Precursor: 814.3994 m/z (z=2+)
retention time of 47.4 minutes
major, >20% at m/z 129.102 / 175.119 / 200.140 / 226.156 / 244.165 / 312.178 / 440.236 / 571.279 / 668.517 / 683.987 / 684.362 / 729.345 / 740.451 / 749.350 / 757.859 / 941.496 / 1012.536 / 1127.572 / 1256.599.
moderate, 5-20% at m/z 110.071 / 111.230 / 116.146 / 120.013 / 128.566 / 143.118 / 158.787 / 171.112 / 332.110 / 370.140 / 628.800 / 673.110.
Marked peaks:
y1 +R 175.119
y2 +H 312.178
y3 +Q 440.236
y4 +M 571.279
y5 +I 684.362
y7 +KE 941.496
y8 +A 1012.536
y9 +D 1127.572
y10 +E 1256.599
y10^2+ 628.800
y13^2+ +GGS 729.345
y14^2+ +G 757.859
b2 +LG 171.112
y14-NH3^2+ 749.350
a2 143.118
a3 200.140
SED internal 332.110
Imm-H 110.071
Call: LGGGSEDAKEIMQHR
Certainty: near certain, 99%
Formula: C66H110N22O24S | Explained intensity: 70% | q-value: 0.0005 | Measured neutral mass: 1626.784 Da | Order not shown by the fragments: G3-S5, K9-E10

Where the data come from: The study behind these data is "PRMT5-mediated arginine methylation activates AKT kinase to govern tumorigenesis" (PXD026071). Sample source (organism): Homo sapiens. Conditions of this sample: strain: HEK293T; material: cells; genotype: HA-AKT1 overexpression; time: 48 h post transfection; extract: HA immunoprecipitation, AKT1 gel band. Digested with trypsin. The instrument in this experiment was Orbitrap Fusion Lumos; ions were fragmented by HCD.